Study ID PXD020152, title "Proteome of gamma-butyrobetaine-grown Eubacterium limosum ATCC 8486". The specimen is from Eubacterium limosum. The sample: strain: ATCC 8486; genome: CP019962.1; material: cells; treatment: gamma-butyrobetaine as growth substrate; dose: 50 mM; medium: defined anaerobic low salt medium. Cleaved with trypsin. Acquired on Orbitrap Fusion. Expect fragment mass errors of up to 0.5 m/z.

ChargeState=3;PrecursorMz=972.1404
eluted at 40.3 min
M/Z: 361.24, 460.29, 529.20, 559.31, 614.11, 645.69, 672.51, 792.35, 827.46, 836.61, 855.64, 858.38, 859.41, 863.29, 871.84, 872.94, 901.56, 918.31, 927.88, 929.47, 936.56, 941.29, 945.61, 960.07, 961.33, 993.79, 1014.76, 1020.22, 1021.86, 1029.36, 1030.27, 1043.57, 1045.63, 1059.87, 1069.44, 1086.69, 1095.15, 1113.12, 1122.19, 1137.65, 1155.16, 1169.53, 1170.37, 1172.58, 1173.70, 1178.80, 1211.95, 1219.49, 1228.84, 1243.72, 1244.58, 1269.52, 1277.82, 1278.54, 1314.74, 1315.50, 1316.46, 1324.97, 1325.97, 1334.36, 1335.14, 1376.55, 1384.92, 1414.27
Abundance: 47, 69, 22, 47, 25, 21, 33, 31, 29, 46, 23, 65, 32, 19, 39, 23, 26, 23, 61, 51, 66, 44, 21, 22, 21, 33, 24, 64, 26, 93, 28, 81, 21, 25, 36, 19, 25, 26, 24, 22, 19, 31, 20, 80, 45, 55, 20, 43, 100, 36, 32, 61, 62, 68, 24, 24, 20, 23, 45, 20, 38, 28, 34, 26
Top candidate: EKDAITFC(cam)DDIYEAAENADALVVLTK (near certain, 99%)
Precursor error: +1.4 ppm; Intensity explained: 53%; Backbone bonds with an ion: 14 of 25; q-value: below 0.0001; Neutral mass: 2913.399 Da
Fragment matches: 361.24 y3 | 460.29 y4 | 529.20 a5 | 559.31 y5 | 672.51 y6 | 827.46 b14-H2O^2 | 836.61 b14^2 | 858.38 y8 | 859.41 y8 isotope | 863.29 b15-NH3^2 or b15-H2O^2 | 871.84 b15^2 | 918.31 y17^2 | 929.47 y9 | 936.56 b16^2 | 993.79 b17^2 | 1029.36 b18^2 | 1043.57 y10 | 1086.69 b19^2 | 1113.12 b20-H2O^2 | 1122.19 b20^2 | 1172.58 y11 | 1173.70 y11 isotope | 1178.80 b21^2 | 1243.72 y12 | 1244.58 y12 isotope | 1277.82 b23^2 | 1314.74 y13 | 1324.97 b24-H2O^2 | 1334.36 b24^2 | 1384.92 b25^2